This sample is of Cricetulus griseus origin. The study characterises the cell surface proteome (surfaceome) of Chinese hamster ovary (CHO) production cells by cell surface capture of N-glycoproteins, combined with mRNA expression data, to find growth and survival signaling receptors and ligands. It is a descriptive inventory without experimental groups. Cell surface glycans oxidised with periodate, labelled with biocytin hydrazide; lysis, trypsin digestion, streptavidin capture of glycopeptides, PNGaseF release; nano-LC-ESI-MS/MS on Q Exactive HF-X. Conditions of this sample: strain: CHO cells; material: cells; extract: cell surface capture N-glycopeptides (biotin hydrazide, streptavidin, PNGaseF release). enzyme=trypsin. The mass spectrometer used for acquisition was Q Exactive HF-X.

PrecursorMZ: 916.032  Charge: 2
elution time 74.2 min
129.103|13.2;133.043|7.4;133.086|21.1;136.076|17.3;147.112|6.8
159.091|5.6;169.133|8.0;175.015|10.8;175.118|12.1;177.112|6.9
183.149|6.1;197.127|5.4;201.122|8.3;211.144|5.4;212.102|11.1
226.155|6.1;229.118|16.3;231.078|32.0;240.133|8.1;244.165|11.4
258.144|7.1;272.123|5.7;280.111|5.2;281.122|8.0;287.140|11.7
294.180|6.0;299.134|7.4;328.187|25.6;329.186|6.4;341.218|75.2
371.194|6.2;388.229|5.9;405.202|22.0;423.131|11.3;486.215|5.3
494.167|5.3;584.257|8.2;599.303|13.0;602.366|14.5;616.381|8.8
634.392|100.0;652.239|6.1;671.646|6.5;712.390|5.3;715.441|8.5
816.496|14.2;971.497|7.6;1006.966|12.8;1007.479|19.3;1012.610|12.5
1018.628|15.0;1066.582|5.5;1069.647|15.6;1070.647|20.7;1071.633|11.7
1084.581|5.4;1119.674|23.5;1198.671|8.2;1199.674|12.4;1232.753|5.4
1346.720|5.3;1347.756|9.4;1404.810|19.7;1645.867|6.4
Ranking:
1. IDVVGN(deam)ITTGLIPPVPPK - very high, 98%
Modifications: deamidation on N6
Theoretical neutral mass: 1830.0503 Da
Intensity explained: 49%
Backbone bonds with an ion: 12 of 17
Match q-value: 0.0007
Observed mass: 1830.049 Da
Order not fixed by the main ion series: I1-D2, G5-N6, T9-G10, P13-V15
Ion assignments: 129.103 [y1-H2O]; 147.112 [y1]; 169.133 [int. PV-CO]; 183.149 [int. IP-CO]; 197.127 [int. PV]; 201.122 [a2]; 211.144 [int. IP]; 226.155 [y2-H2O]; 229.118 [b2]; 244.165 [y2]; 272.123 [int. VGN(deam)]; 294.180 [int. PPV]; 328.187 [b3]; 341.218 [y3]; 371.194 [int. DVVG]; 599.303 [b6]; 634.392 [y6]; 712.390 [b7]; 971.497 [b10]; 1018.628 [y10]; 1066.582 [b11-H2O]; 1084.581 [b11]; 1119.674 [y11]; 1232.753 [y12]; 1404.810 [y14]